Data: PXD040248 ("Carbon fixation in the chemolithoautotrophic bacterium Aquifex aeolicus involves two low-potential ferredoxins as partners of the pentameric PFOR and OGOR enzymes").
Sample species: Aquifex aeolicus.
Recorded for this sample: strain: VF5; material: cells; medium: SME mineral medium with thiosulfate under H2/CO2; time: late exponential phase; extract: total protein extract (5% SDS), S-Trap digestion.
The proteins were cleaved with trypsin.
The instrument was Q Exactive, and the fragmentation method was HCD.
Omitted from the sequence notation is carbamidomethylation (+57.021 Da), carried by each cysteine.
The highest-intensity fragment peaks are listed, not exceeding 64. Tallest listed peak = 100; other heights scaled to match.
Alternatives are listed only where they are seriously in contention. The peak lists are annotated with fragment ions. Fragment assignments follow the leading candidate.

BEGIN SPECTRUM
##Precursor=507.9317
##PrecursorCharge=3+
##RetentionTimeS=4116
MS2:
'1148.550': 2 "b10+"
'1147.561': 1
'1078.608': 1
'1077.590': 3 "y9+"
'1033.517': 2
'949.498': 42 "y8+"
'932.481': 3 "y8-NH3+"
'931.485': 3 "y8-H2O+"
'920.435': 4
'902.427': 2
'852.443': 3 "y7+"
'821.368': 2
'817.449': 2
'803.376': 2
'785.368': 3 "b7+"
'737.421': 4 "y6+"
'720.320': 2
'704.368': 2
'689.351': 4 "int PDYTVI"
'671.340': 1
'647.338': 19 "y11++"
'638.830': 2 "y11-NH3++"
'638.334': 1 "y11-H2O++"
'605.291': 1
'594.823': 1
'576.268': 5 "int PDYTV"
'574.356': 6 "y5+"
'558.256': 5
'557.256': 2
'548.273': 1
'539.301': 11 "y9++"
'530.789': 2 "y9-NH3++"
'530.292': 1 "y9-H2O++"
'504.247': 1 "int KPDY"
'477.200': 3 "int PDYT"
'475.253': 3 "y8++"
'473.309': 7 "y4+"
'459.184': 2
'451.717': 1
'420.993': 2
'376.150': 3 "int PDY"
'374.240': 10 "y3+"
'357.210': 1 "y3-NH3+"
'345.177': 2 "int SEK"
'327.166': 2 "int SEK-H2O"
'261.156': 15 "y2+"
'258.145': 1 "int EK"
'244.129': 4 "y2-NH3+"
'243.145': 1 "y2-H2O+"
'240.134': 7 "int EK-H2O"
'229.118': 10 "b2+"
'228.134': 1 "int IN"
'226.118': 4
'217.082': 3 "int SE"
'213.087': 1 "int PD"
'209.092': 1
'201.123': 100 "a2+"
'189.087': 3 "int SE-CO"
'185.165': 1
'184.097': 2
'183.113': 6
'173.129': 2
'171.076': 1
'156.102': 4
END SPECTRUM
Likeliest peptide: DLSEKPDYTVINK (near certain, 99%)
Modified residues: none
Precursor error: +0.7 ppm
Order not shown by the fragments: D1-L2, S3-E4, N12-K13